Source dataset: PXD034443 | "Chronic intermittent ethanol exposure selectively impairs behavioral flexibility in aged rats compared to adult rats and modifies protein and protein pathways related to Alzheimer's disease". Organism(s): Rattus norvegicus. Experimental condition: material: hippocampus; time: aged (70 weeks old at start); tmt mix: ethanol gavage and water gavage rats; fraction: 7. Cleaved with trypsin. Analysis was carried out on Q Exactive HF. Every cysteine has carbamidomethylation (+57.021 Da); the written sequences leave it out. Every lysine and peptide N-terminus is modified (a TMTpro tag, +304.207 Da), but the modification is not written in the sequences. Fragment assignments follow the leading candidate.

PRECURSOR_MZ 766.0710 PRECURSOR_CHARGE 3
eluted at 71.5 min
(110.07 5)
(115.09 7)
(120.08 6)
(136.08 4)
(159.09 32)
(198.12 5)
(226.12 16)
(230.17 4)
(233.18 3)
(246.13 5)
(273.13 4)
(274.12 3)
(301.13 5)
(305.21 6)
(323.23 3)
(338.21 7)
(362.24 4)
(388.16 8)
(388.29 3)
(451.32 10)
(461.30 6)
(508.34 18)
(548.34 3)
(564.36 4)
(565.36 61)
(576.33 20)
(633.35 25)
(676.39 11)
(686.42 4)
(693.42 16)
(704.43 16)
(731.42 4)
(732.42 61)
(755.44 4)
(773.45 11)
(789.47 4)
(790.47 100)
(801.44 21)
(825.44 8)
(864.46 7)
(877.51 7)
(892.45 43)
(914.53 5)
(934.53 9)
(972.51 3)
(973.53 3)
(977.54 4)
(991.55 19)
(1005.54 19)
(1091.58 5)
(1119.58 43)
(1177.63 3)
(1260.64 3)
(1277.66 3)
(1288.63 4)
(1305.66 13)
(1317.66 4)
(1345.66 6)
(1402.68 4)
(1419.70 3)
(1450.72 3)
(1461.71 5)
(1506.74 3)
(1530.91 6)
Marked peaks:
* 159.09 = immonium W
* 198.12 = int(PQ-CO)
* 226.12 = int(PQ)
* 246.13 = int(CL-CO)
* 273.13 = int(NW-CO)
* 274.12 = int(CL)
* 301.13 = int(NW)
* 305.21 = tag ion
* 362.24 = b1
* 388.16 = int(CLN)
* 451.32 = y1
* 461.30 = b2
* 508.34 = y2
* 548.34 = a3
* 565.36 = y3
* 576.33 = b3
* 633.35 = b4
* 676.39 = y4-NH3
* 693.42 = y4
* 704.43 = a5
* 732.42 = b5
* 773.45 = y5-NH3
* 790.47 = y5
* 864.46 = a6
* 877.51 = y6
* 892.45 = b6
* 934.53 = y7
* 973.53 = y8-H2O
* 977.54 = a7
* 991.55 = y8
* 1005.54 = b7
* 1091.58 = a8
* 1119.58 = b8
* 1177.63 = y9
* 1277.66 = a9
* 1288.63 = b9-NH3
* 1305.66 = b9
* 1345.66 = b10-NH3
* 1402.68 = b11-NH3
* 1419.70 = b11
* 1506.74 = b12
Proposed peptide: GVDGVCLNWGGSPQGGK - almost certain
PTMs: only the fixed ones
Monoisotopic mass: 2295.1927 Da
Mass error: -0.7 ppm
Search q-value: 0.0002
Taxon: Rattus norvegicus
Precursor neutral mass: 2295.191 Da
Stretches of unproven order: none